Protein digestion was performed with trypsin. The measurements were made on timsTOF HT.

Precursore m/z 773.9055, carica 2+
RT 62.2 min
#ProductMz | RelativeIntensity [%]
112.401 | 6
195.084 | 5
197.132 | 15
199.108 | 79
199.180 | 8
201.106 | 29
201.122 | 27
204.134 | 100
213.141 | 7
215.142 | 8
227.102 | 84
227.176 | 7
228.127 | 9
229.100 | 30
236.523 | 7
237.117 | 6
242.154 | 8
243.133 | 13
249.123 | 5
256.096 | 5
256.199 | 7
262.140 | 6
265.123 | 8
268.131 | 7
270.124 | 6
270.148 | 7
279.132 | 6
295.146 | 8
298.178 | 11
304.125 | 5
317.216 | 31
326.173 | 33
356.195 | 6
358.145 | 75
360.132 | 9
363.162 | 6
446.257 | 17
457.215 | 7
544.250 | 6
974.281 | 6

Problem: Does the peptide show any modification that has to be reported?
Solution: Yes, as follows: deamidation on Q3.

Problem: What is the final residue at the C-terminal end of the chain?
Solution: Lysine, written K.

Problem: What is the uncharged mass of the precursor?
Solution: 1545.796 Da, where the mass equals 2 times (m/z − 1.00728).

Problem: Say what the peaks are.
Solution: 199.108: int PQ[Deamidated]-CO | 199.180: int LL-CO | 201.106: a2 | 204.134: y2 | 227.102: int PQ[Deamidated] | 227.176: int LL | 229.100: b2 | 243.133: int LE | 317.216: y3 | 326.173: int PQ[Deamidated]V | 358.145: b3 | 446.257: y4 | 457.215: b4 | 544.250: b5

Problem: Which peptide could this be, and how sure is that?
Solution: MPQ[Deamidated]VSTETLLEIGK (0.99)

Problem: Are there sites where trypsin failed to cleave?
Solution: Missed cleavages: none.

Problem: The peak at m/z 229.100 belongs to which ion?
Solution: Peak m/z 229.100 -> b2: the first 2 residues (MP), charge 1+.